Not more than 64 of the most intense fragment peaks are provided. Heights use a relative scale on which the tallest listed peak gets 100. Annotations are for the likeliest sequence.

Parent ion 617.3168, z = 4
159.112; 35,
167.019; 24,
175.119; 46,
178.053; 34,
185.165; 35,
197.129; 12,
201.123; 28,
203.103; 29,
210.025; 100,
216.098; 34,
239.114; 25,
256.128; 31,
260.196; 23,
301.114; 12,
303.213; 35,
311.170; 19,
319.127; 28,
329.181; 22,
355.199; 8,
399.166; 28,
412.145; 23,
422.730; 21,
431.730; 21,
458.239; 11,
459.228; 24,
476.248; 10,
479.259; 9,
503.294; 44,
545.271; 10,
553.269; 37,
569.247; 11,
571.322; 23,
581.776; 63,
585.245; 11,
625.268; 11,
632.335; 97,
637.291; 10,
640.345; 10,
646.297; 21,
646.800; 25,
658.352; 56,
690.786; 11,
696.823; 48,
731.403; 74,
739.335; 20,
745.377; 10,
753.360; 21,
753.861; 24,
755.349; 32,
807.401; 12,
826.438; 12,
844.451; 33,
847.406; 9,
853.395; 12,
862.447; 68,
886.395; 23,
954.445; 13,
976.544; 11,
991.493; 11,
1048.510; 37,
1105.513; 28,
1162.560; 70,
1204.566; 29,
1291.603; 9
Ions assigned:
175.12: y1
303.21: y2
503.29: y4
632.34: y5
731.40: y6
862.45: y7
431.73: y7²⁺
991.49: y8
1048.51: y9
1105.51: y10
553.27: y10²⁺
1162.56: y11
581.78: y11²⁺
1291.60: y12
646.30: y12²⁺
696.82: y13²⁺
753.36: y14²⁺
216.10: b2
329.18: b3
476.25: b4
637.29: y12-H2O²⁺
311.17: b3-H2O
458.24: b4-H2O
459.23: b4-NH3
571.32: b5-H2O
658.35: b6-H2O
844.45: b8-H2O
201.12: internal-SI
301.11: internal-EGGG
646.80: y12²⁺ iso1
753.86: y14²⁺ iso1
Ranked matches:
- QSIFISVSVLTEGGGEMVEAEKR	firm
Modifications: none
Theoretical neutral mass: 2465.2472 Da
Precursor mass error: -3.7 ppm
Intensity explained: 60%
Stretches of unproven order: Q1-S2, I5-V9, A20-E21

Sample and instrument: The sample material stems from Salmo salar. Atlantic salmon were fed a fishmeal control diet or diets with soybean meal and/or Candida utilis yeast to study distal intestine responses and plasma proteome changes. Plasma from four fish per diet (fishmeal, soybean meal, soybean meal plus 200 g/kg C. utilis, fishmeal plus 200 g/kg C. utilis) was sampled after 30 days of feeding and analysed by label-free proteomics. The digest was prepared with trypsin. Instrument for these spectra: Q Exactive.